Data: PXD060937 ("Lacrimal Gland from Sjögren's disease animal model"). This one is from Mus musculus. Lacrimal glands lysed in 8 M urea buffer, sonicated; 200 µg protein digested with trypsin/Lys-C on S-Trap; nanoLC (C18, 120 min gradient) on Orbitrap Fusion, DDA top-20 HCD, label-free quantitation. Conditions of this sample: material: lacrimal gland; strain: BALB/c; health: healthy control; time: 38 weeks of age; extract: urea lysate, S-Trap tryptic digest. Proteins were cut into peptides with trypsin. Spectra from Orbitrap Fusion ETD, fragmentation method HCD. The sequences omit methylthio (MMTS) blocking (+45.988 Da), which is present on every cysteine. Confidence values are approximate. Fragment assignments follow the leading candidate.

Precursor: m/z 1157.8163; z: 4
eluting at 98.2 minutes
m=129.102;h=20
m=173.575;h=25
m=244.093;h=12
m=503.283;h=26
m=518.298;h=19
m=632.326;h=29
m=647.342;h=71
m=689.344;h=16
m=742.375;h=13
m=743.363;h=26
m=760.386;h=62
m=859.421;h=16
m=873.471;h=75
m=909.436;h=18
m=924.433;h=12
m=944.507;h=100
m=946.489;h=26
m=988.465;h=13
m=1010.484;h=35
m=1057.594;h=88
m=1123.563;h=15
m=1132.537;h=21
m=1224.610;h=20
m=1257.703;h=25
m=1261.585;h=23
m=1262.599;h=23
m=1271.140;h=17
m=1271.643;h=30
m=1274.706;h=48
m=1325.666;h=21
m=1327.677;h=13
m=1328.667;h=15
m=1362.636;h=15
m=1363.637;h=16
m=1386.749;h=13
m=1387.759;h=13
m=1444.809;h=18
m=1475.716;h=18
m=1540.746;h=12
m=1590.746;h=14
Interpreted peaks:
ion	m/z
y4	503.283
y5 +E	632.326
y6 +Q	760.386
y7 +I	873.471
y8 +A	944.507
y9 +I	1057.594
y11 +SI	1257.703
y12 +E	1386.749
y21++	1271.140
y22++ +L	1327.677
b4	518.298
b5 +E	647.342
b7 +PD	859.421
b9 +SW	1132.537
b10 +E	1261.585
b11 +T	1362.636
b12 +L	1475.716
b13 +D	1590.746
y1-H2O	129.102
y6-H2O	742.375
y6-NH3	743.363
DQ internal	244.093
y21++ 13C	1271.643
b11 13C	1363.637
y12 13C	1387.759
Top hit: KEFLEPDSWETLDQQQLFTEDELKEYESIIAIQENELK
Conf.: fairly high, 90%
Modified residues: none
Precursor mass error: -0.4 ppm
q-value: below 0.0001
Taxon: Mus musculus
Precursor neutral mass: 4627.236 Da
Residues the ladder does not order: K1-L4, P6-D7, S8-W9, F18-Y26, S28-I29, N35-K38